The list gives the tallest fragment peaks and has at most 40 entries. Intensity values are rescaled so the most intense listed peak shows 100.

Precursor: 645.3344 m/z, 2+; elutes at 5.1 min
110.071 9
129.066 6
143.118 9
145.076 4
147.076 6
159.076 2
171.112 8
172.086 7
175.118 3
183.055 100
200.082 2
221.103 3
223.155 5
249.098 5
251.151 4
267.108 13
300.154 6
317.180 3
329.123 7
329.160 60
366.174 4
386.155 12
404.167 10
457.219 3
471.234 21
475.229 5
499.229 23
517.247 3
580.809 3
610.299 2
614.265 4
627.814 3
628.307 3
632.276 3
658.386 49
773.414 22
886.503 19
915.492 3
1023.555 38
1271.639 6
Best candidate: EHHIDPTAITR
P(correct): 99%
PTMs: none; Elemental formula: C55H88N18O18; Calculated monoisotopic mass: 1288.6524 Da; Error: +1.4 ppm; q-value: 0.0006; Measured neutral mass: 1288.654 Da
Assignments: 110.071: imm. H, 175.118: y1, 249.098: b2-H2O, 267.108: b2, 366.174: int(HID), 386.155: b3-H2O, 404.167: b3, 517.247: b4, 580.809: y10++, 614.265: b5-H2O, 632.276: b5, 658.386: y6, 773.414: y7, 886.503: y8, 1023.555: y9

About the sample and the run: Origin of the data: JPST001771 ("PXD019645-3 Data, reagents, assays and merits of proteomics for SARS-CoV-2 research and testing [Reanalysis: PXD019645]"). Experimental condition: material: cells. Protein digestion was performed with trypsin. Instrument used: Orbitrap Fusion Lumos.